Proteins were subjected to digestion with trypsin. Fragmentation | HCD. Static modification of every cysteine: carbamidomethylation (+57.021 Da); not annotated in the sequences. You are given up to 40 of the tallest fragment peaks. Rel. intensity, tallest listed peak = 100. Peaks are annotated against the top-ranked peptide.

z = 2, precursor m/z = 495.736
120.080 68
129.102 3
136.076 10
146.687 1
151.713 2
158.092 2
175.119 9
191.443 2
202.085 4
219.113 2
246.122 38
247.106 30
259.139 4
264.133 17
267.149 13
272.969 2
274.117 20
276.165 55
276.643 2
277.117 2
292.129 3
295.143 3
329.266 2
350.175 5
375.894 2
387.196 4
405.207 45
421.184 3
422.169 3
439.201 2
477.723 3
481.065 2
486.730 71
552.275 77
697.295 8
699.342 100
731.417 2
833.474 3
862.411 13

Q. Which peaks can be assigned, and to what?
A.
| m/z | ion |
|---|---|
| 175.119 | y1 |
| 276.165 | y2 |
| 405.207 | y3 |
| 552.275 | y4 |
| 276.643 | y4++ |
| 699.342 | y5 |
| 350.175 | y5++ |
| 862.411 | y6 |
| 292.129 | b2 |
| 439.201 | b3 |
| 158.092 | y1-NH3 |
| 259.139 | y2-NH3 |
| 387.196 | y3-H2O |
| 274.117 | b2-H2O |
| 421.184 | b3-H2O |
| 422.169 | b3-NH3 |
| 697.295 | b5-H2O |
| 264.133 | a2 |
| 486.730 | prec-H2O++ |
| 267.149 | int. FF-CO |
| 277.117 | int. FE |
| 295.143 | int. FF |
| 120.080 | imm F |
| 136.076 | imm Y |

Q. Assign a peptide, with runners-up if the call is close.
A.
#1 QYFFETR [99%]

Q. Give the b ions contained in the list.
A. b2 and b3.